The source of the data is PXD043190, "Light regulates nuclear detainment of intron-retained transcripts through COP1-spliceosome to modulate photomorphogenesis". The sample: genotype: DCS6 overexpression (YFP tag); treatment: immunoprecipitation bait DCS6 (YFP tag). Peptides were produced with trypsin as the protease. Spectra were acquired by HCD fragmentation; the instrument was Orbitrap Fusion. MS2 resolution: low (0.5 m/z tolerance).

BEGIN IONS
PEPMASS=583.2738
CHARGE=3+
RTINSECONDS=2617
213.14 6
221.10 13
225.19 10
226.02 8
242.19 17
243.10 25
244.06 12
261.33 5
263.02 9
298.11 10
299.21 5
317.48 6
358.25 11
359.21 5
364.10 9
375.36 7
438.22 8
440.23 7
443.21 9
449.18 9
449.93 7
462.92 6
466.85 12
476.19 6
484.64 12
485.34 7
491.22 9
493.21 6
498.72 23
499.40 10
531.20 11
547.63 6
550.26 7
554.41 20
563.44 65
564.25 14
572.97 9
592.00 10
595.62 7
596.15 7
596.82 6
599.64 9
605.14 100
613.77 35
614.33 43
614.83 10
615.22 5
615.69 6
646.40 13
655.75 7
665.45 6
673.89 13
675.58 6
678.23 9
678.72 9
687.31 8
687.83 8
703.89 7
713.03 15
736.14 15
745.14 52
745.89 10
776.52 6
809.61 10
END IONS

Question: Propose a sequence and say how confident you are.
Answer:
1. HSGRPGGM(ox)TVETFDQL (prob. 98%)

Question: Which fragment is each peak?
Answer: 225.19 b(2), 242.19 y(2)-H2O, 243.10 y(2)-NH3, 358.25 y(3)-NH3, 375.36 y(3), 438.22 b(4), 449.18 b(9)++, 498.72 b(10)++, 554.41 b(11)-H2O++, 563.44 b(11)++, 613.77 b(12)++, 687.31 b(13)++, 745.14 b(14)++

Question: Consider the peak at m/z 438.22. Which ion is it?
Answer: You are looking at b(4) at m/z 438.22, which corresponds to the first 4 residues (HSGR), charge 1+.

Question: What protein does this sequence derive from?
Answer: Large ribosomal subunit protein uL13c (RPL13, Q9SYL9), residues 167 to 182.